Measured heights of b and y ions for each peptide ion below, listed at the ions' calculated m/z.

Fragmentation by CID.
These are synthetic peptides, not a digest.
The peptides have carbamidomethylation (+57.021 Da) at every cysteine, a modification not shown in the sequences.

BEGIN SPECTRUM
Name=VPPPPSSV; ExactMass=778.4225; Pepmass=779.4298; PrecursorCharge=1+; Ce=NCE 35
| Mass | relative abundance | label |
| :-: | :-: | :-: |
| 583.31 | 100 | y6 |
| 680.36 | 29 | y7 |
| 486.26 | 11 | y5 |
| 662.35 | 4 | b7 |
| 389.20 | 3 | y4 |
| 575.32 | 2 | b6 |
END SPECTRUM

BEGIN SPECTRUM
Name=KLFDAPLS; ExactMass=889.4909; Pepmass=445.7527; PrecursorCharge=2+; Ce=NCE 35
| Mass | relative abundance | label |
| :-: | :-: | :-: |
| 785.46 | 100 | b7 |
| 575.32 | 45 | b5 |
| 316.19 | 29 | y3 |
| 336.69 | 24 | b6^2 |
| 393.23 | 23 | b7^2 |
| 672.37 | 9 | b6 |
| 504.28 | 8 | b4 |
| 387.22 | 7 | y4 |
| 389.25 | 7 | b3 |
| 502.25 | 6 | y5 |
| 649.32 | 5 | y6 |
| 242.19 | 3 | b2 |
| 219.13 | 2 | y2 |
END SPECTRUM

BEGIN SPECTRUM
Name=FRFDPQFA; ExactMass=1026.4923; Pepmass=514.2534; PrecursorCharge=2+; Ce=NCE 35
| Mass | relative abundance | label |
| :-: | :-: | :-: |
| 469.73 | 100 | b7^2 |
| 791.38 | 25 | b6 |
| 237.12 | 11 | y2 |
| 566.27 | 9 | b4 |
| 462.23 | 8 | y4 |
| 396.20 | 4 | b6^2 |
| 663.32 | 1 | b5 |
END SPECTRUM

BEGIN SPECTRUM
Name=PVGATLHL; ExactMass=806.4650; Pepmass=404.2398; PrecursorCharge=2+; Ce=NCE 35
| Mass | relative abundance | label |
| :-: | :-: | :-: |
| 611.35 | 100 | y6 |
| 338.69 | 43 | b7^2 |
| 197.13 | 25 | b2 |
| 710.42 | 11 | y7 |
| 269.16 | 7 | y2 |
| 539.32 | 7 | b6 |
| 483.29 | 5 | y4 |
| 325.19 | 4 | b4 |
| 254.15 | 3 | b3 |
| 554.33 | 3 | y5 |
| 676.38 | 3 | b7 |
| 382.24 | 2 | y3 |
END SPECTRUM

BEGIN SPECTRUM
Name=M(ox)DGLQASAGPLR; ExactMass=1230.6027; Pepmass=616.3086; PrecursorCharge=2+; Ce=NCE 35
| Mass | relative abundance | label |
| :-: | :-: | :-: |
| 671.38 | 100 | y7 |
| 799.44 | 98 | y8 |
| 600.35 | 84 | y6 |
| 442.28 | 80 | y4 |
| 513.31 | 47 | y5 |
| 561.23 | 39 | b5 |
| 433.18 | 34 | b4 |
| 320.09 | 24 | b3 |
| 385.26 | 24 | y3 |
| 969.55 | 23 | y10 |
| 790.34 | 22 | b8 |
| 263.07 | 20 | b2 |
| 632.27 | 19 | b6 |
| 912.53 | 14 | y9 |
| 719.30 | 11 | b7 |
| 542.79 | 10 | y11^2 |
| 847.36 | 10 | b9 |
| 1057.50 | 10 | b11 |
| 456.77 | 6 | y9^2 |
| 1084.57 | 4 | y11 |
| 485.28 | 3 | y10^2 |
| 175.12 | 2 | y1 |
| 400.22 | 2 | y8^2 |
| 288.20 | 1 | y2 |
| 300.68 | 1 | y6^2 |
END SPECTRUM

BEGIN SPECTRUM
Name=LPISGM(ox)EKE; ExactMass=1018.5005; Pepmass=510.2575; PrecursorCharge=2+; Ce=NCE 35
| Mass | relative abundance | label |
| :-: | :-: | :-: |
| 453.72 | 100 | y8^2 |
| 696.29 | 33 | y6 |
| 809.37 | 27 | y7 |
| 211.14 | 13 | b2 |
| 609.25 | 12 | y5 |
| 405.20 | 9 | y3 |
| 744.36 | 8 | b7 |
| 324.23 | 7 | b3 |
| 906.42 | 7 | y8 |
| 872.45 | 6 | b8 |
| 436.73 | 5 | b8^2 |
| 411.26 | 4 | b4 |
| 276.16 | 2 | y2 |
| 468.28 | 2 | b5 |
| 615.32 | 2 | b6 |
| 552.23 | 1 | y4 |
END SPECTRUM

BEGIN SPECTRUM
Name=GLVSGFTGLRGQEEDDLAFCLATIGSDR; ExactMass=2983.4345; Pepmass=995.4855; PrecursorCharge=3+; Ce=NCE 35
| Mass | relative abundance | label |
| :-: | :-: | :-: |
| 434.20 | 100 | y4 |
| 1169.06 | 93 | b22^2 |
| 648.33 | 86 | y6 |
| 1276.13 | 85 | b24^2 |
| 923.45 | 81 | b18^2 |
| 719.37 | 77 | y7 |
| 1304.64 | 77 | b25^2 |
| 1139.55 | 75 | y10 |
| 1210.59 | 73 | y11 |
| 1133.54 | 69 | y20^2 |
| 887.93 | 61 | b17^2 |
| 1219.59 | 48 | b23^2 |
| 832.45 | 46 | y8 |
| 547.28 | 36 | y5 |
| 906.41 | 30 | y16^2 |
| 1212.58 | 29 | y22^2 |
| 377.18 | 26 | y3 |
| 831.39 | 26 | b16^2 |
| 719.85 | 24 | y13^2 |
| 651.84 | 19 | b13^2 |
| 1077.00 | 19 | y19^2 |
| 1162.05 | 19 | y21^2 |
| 1358.14 | 19 | y25^2 |
| 1407.67 | 18 | y26^2 |
| 970.44 | 17 | y17^2 |
| 1314.62 | 17 | y24^2 |
| 1173.64 | 15 | b12 |
| 1405.67 | 12 | b27^2 |
| 662.35 | 10 | b7 |
| 773.88 | 10 | b15^2 |
| 841.89 | 10 | y15^2 |
| 1323.67 | 10 | y12 |
| 716.36 | 8 | b14^2 |
| 1286.11 | 8 | y23^2 |
| 1302.68 | 8 | b13 |
| 561.30 | 7 | b6 |
| 777.37 | 7 | y14^2 |
| 1045.58 | 7 | b11 |
| 570.28 | 6 | y10^2 |
| 988.56 | 6 | b10 |
| 496.75 | 5 | y9^2 |
| 605.80 | 5 | y11^2 |
| 1431.72 | 5 | b14 |
| 1438.70 | 5 | y13 |
| 1845.90 | 5 | b18 |
| 416.73 | 4 | y8^2 |
| 494.78 | 4 | b10^2 |
| 1348.16 | 4 | b26^2 |
| 1546.75 | 4 | b15 |
| 1774.86 | 4 | b17 |
| 290.15 | 2 | y2 |
| 357.21 | 2 | b4 |
| 360.19 | 2 | y7^2 |
| 587.32 | 2 | b12^2 |
| 1661.78 | 2 | b16 |
| 1992.97 | 2 | b19 |
END SPECTRUM

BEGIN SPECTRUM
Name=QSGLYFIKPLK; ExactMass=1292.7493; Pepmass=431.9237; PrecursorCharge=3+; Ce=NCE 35
| Mass | relative abundance | label |
| :-: | :-: | :-: |
| 454.78 | 100 | y7^2 |
| 373.25 | 25 | y6^2 |
| 539.84 | 21 | y9^2 |
| 574.33 | 8 | b10^2 |
| 583.35 | 8 | y10^2 |
| 511.33 | 4 | y8^2 |
END SPECTRUM

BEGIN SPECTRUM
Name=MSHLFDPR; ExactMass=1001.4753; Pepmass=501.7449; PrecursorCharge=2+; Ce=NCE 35
| Mass | relative abundance | label |
| :-: | :-: | :-: |
| 731.32 | 100 | b6 |
| 272.17 | 88 | y2 |
| 175.12 | 4 | y1 |
| 392.71 | 4 | y6^2 |
| 469.22 | 3 | b4 |
| 534.27 | 2 | y4 |
| 647.35 | 1 | y5 |
END SPECTRUM

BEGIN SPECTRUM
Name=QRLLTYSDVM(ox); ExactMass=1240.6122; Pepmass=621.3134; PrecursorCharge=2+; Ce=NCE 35
| Mass | relative abundance | label |
| :-: | :-: | :-: |
| 612.38 | 100 | b5 |
| 1076.57 | 70 | b9 |
| 511.34 | 41 | b4 |
| 775.45 | 36 | b6 |
| 977.51 | 30 | b8 |
| 467.18 | 29 | y4 |
| 731.29 | 29 | y6 |
| 265.12 | 18 | y2 |
| 489.26 | 15 | b8^2 |
| 862.48 | 15 | b7 |
| 630.24 | 11 | y5 |
| 380.15 | 8 | y3 |
| 538.79 | 8 | b9^2 |
| 557.28 | 7 | y9^2 |
| 957.46 | 6 | y8 |
| 844.38 | 5 | y7 |
| 285.17 | 4 | b2 |
| 398.25 | 4 | b3 |
| 388.23 | 1 | b6^2 |
END SPECTRUM

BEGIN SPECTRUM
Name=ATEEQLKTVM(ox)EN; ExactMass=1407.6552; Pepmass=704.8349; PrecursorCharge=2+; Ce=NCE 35
| Mass | relative abundance | label |
| :-: | :-: | :-: |
| 638.81 | 100 | b11^2 |
| 672.32 | 100 | b6 |
| 737.35 | 90 | y6 |
| 1000.53 | 81 | b9 |
| 609.25 | 71 | y5 |
| 409.14 | 60 | y3 |
| 1147.57 | 60 | b10 |
| 669.32 | 55 | y11^2 |
| 800.41 | 45 | b7 |
| 850.43 | 36 | y7 |
| 500.77 | 31 | b9^2 |
| 559.24 | 24 | b5 |
| 618.79 | 19 | y10^2 |
| 978.49 | 19 | y8 |
| 1107.54 | 19 | y9 |
| 508.21 | 17 | y4 |
| 901.46 | 17 | b8 |
| 262.10 | 14 | y2 |
| 431.18 | 12 | b4 |
| 574.29 | 12 | b10^2 |
| 369.18 | 5 | y6^2 |
| 425.72 | 5 | y7^2 |
| 1276.61 | 5 | b11 |
END SPECTRUM

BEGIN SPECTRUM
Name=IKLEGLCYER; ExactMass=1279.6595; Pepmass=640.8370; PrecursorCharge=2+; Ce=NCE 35
| Mass | relative abundance | label |
| :-: | :-: | :-: |
| 1039.49 | 100 | y8 |
| 797.36 | 53 | y6 |
| 926.40 | 43 | y7 |
| 584.29 | 38 | y9^2 |
| 627.26 | 17 | y4 |
| 242.19 | 15 | b2 |
| 399.18 | 12 | y6^2 |
| 355.27 | 10 | b3 |
| 484.31 | 10 | b4 |
| 467.22 | 7 | y3 |
| 740.34 | 7 | y5 |
| 654.42 | 5 | b6 |
| 1106.56 | 4 | b9 |
| 541.33 | 3 | b5 |
| 814.45 | 3 | b7 |
| 304.16 | 2 | y2 |
| 977.51 | 2 | b8 |
| 520.25 | 1 | y8^2 |
END SPECTRUM